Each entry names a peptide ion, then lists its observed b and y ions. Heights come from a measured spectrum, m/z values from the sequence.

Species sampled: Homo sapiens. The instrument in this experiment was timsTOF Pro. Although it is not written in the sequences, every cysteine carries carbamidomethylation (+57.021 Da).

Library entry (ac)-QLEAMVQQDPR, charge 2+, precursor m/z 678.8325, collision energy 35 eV
413.203	682	b3
484.240	560	b4
515.257	580	y4
873.425	749	y7
944.462	641	y8
1073.504	223	y9
1085.493	999	b9

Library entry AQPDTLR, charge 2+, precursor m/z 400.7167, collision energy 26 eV
288.203	587	y2
389.251	416	y3
504.278	481	y4
513.230	449	b5
601.330	999	y5

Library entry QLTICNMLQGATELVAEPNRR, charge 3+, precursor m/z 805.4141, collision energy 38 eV
343.198	533	b3
456.282	635	b4
777.423	661	y14++
841.464	520	y7
842.944	999	y15++
979.980	635	y17++
1036.522	722	y18++
1083.591	196	y9
1087.046	716	y19++

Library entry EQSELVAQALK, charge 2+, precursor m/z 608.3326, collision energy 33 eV
260.197	999	y2
331.234	517	y3
459.293	741	y4
474.183	632	b4
530.330	347	y5
629.398	550	y6
686.336	619	b6
742.482	938	y7
958.557	673	y9